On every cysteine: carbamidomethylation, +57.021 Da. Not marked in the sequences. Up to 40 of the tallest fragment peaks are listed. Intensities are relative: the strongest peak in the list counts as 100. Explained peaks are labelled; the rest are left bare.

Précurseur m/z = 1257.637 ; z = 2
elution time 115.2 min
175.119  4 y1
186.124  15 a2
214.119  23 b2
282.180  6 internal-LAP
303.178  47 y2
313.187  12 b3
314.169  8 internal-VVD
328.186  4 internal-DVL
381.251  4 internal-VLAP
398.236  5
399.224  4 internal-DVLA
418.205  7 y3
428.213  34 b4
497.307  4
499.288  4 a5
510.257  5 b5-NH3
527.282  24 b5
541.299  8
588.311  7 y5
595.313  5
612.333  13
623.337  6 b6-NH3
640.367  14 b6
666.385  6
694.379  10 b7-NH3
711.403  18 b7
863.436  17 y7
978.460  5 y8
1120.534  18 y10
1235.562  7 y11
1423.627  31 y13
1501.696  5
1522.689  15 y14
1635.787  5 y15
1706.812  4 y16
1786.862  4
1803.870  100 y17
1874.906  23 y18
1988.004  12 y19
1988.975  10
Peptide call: NVVDVLAPALVGMDAADQFAVDQR, secure, 99%
Formula: C109H176N30O36S
Calculated monoisotopic mass: 2513.2584 Da
Share of listed intensity explained: 89%
Backbone bonds with an ion: 18 of 23
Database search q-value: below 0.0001
Protein: Enolase (eno, Q1D401)
Protein positions: 70-93
Organism: Myxococcus xanthus
Neutral mass: 2513.259 Da

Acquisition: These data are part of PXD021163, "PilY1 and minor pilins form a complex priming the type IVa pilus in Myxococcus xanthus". This one is from Myxococcus xanthus DK 1622. Experimental condition: strain: DK1622 derivative. The digest was prepared with trypsin. Mass spectrometer: Q Exactive.